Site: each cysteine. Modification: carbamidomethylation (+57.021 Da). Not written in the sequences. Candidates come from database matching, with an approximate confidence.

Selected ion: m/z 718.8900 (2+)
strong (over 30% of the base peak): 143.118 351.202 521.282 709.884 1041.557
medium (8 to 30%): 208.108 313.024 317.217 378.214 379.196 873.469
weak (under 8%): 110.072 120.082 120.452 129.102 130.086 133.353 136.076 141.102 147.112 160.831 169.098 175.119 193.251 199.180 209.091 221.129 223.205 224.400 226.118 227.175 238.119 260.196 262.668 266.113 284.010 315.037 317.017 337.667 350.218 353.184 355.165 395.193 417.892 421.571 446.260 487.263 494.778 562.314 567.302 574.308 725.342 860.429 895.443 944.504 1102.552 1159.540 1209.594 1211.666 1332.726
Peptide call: QPGLPAGEQLEGLK (prob. 0.99)
Calculated monoisotopic mass: 1435.7671 Da
Precursor error: -1.1 ppm
Bond coverage: 8 of 13
Organism: Homo sapiens
Measured neutral mass: 1435.765 Da
Residues whose order the peaks leave open: Q1-P2, G3-L4, G7-L10
Marked peaks: y1-18 129.10, y1-17 130.09, int. PA-28 141.10, y1 147.11, int. PA 169.10, b2-18 208.11, b2-17 209.09, b2 226.12, y2 260.20, b3-17 266.11, y3 317.22, b4-18 378.21, b4-17 379.20, y4 446.26, y10^2 521.28, parent-18^2 709.88, b9-18 860.43, y8 873.47, y9 944.50, y10 1041.56, b11-18 1102.55, y12 1211.67

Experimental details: Source species: Homo sapiens. The spectra were recorded with HCD fragmentation.